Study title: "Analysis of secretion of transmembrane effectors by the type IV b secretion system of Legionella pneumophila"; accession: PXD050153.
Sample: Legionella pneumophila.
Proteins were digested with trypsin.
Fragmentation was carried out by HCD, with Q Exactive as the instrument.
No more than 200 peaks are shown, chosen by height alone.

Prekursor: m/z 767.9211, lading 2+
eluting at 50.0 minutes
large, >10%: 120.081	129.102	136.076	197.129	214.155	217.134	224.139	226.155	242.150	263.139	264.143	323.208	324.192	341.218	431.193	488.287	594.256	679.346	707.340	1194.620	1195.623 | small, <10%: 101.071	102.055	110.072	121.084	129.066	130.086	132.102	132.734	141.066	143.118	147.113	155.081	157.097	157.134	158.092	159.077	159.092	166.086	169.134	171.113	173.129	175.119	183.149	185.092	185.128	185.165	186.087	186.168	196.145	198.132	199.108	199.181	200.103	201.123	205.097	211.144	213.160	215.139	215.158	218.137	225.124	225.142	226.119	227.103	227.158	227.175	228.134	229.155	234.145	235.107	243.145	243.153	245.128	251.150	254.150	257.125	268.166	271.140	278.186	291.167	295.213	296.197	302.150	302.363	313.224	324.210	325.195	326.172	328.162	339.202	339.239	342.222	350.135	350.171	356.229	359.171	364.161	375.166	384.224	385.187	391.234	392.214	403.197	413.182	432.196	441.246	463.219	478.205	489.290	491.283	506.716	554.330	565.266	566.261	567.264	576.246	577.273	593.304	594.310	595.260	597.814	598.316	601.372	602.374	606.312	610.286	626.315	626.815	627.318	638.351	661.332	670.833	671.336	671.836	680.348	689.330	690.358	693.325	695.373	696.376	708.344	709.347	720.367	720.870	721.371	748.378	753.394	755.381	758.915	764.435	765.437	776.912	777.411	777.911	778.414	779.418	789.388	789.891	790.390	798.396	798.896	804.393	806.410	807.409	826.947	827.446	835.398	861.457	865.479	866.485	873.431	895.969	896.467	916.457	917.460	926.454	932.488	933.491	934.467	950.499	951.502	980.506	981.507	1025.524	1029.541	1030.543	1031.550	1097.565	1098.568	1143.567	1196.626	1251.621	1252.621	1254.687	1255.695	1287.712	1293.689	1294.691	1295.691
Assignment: QLVPFGEYIPKPF [0.99]
Formula: C77H111N15O18 | Intensity explained: 74% | Cleavages seen: 10 of 12 | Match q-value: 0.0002 | Measured neutral mass: 1533.828 Da | Peptide ends: one end was not made by the enzyme | Order not shown by the fragments: Q1-L2, G6-E7
Fragment matches: 101.07 a1, 102.06 imm E, 120.08 imm F, 121.08 imm F isotope, 136.08 imm Y, 166.09 y1, 169.13 int(VP-28), 183.15 int(IP-28), 185.17 int(LV-28), 186.17 int(LV-28) isotope, 197.13 int(VP), 198.13 int(VP) isotope, 205.10 int(FG), 211.14 int(IP), 213.16 int(LV), 214.16 a2, 215.16 a2 isotope, 224.14 b2-18, 225.12 b2-17, 225.14 b2-18 isotope, 226.16 int(PK), 227.16 int(PK) isotope, 242.15 b2, 243.15 b2 isotope, 245.13 y2-18, 263.14 y2, 264.14 y2 isotope, 302.15 int(PFG), 313.22 a3, 323.21 b3-18, 324.19 b3-17, 324.21 b3-18 isotope, 325.20 b3-17 isotope, 339.24 int(IPK), 341.22 b3, 342.22 b3 isotope, 350.14 int(GEY), 391.23 y3, 431.19 int(PFGE), 432.20 int(PFGE) isotope, 463.22 int(GEYI), 488.29 y4, 489.29 y4 isotope, 594.26 int(PFGEY), 595.26 int(PFGEY) isotope, 597.81 y10^2+, 598.32 y10^2+ isotope, 601.37 y5, 602.37 y5 isotope, 695.37 y12-17^2+, 707.34 int(PFGEYI), 708.34 int(PFGEYI) isotope, 709.35 int(PFGEYI) 2nd isotope, 753.39 b7-18, 758.92 precursor-18^2+, 764.44 y6, 765.44 y6 isotope, 916.46 b8-18, 917.46 b8-18 isotope, 932.49 y8-18, 933.49 y8-18 isotope, 934.47 b8, 950.50 y8, 951.50 y8 isotope, 1029.54 b9-18, 1030.54 b9-18 isotope, 1031.55 b9-18 2nd isotope, 1097.57 y9, 1098.57 y9 isotope, 1194.62 y10, 1195.62 y10 isotope, 1196.63 y10 2nd isotope, 1254.69 b11-18, 1255.70 b11-18 isotope, 1293.69 y11, 1294.69 y11 isotope, 1295.69 y11 2nd isotope